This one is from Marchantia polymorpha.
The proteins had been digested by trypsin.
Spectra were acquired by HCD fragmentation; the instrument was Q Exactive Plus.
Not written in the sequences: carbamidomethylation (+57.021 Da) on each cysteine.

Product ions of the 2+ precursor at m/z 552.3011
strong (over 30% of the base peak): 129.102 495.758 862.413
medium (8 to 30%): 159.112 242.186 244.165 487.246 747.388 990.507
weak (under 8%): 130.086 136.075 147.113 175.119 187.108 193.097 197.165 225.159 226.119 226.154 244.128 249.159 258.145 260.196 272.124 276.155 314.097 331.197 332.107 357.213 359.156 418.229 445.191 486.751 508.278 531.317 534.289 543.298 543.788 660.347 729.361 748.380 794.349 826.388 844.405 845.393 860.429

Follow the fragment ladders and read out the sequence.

The precursor is at m/z 552.3011, its charge is 2+, and its neutral mass is 1102.588 Da.

y ladder, starting at 19.018 for water plus a proton, read from the C-terminus:
y1 147.113: +128.095 = K
y2 244.165: +97.052 = P
y3 331.197: +87.032 = S
y4 418.229: +87.032 = S
y5 531.317: +113.088 = L/I
y7 747.388: +216.071 = a gap that fits D + T, or E + S (order open)
y8 862.413: +115.025 = D
y9 990.507: +128.094 = K
From the final y ion to the full peptide (MH+): 113.09 = L/I

b series, read from the N-terminus, beginning at a proton (1.007):
b2 242.186: +241.179 = a gap that fits K + L/I (order open)
b3 357.213: +115.027 = D
b(n) 860.429: +503.216 = a gap, not read here
MH+ - H2O - last b ion: 225.16 = a gap that fits K + P (order open)

That gives LKD<gap 216.071>LSSPK; these steps do not settle the rest. Each L may be isoleucine.

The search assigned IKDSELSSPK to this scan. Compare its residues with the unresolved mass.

216.071 Da is SE, whose residues add up to 216.075.
Total: 1102.587 Da calculated, 1102.588 Da from the precursor.

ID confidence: near certain
Fragment ions: 147.113 y(1); 244.165 y(2); 331.197 y(3); 418.229 y(4); 531.317 y(5); 747.388 y(7); 862.413 y(8); 990.507 y(9); 495.758 y(9)(2+); 242.186 b(2); 357.213 b(3); 860.429 b(8); 129.102 y(1)-H2O; 130.086 y(1)-NH3; 226.154 y(2)-H2O; 844.405 y(8)-H2O; 845.393 y(8)-NH3; 486.751 y(9)-H2O(2+); 487.246 y(9)-NH3(2+); 225.159 b(2)-NH3; 543.298 p-H2O(2+); 543.788 p-NH3(2+); 244.128 int KD; 272.124 int SSP; 314.097 int DSE-H2O; 332.107 int DSE; 445.191 int DSEL